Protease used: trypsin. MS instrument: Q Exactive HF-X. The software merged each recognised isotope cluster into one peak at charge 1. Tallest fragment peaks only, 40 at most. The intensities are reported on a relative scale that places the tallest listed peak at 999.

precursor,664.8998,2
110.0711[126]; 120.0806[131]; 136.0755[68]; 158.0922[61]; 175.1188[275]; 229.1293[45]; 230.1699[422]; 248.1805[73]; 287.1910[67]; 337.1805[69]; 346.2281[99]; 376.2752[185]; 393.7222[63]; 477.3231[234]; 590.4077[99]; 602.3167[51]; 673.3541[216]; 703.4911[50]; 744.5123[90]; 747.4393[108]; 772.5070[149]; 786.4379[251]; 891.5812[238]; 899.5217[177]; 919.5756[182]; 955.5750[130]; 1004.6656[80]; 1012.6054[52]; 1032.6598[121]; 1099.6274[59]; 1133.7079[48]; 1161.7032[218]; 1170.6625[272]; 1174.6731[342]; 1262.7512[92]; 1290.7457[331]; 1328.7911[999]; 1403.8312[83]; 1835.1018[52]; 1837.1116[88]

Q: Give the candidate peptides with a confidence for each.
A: (tmt)-GSPMALLLAAR
ID confidence: almost certain

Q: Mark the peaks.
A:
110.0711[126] ?; 120.0806[131] ?; 136.0755[68] ?; 158.0922[61] y1-NH3; 175.1188[275] y1; 229.1293[45] y2-NH3; 230.1699[422] intact tag; 248.1805[73] ?; 287.1910[67] b1; 337.1805[69] ?; 346.2281[99] a2; 376.2752[185] ?; 393.7222[63] ?; 477.3231[234] ?; 590.4077[99] ?; 602.3167[51] b4; 673.3541[216] b5; 703.4911[50] ?; 744.5123[90] ?; 747.4393[108] ?; 772.5070[149] ?; 786.4379[251] b6; 891.5812[238] ?; 899.5217[177] b7; 919.5756[182] ?; 955.5750[130] y9; 1004.6656[80] ?; 1012.6054[52] b8; 1032.6598[121] ?; 1099.6274[59] ?; 1133.7079[48] ?; 1161.7032[218] ?; 1170.6625[272] ?; 1174.6731[342] ?; 1262.7512[92] ?; 1290.7457[331] ?; 1328.7911[999] precursor; 1403.8312[83] ?; 1835.1018[52] ?; 1837.1116[88] ?

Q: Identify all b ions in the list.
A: b1, b4, b5, b6, b7 and b8.

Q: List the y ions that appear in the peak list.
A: y1 and y9.

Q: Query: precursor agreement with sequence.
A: The calculated m/z equals 664.8997; accordingly, the error equals +0.1 ppm.

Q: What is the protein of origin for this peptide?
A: Uncharacterized protein C6orf132 (C6orf132, Q5T0Z8), residues 836 to 846.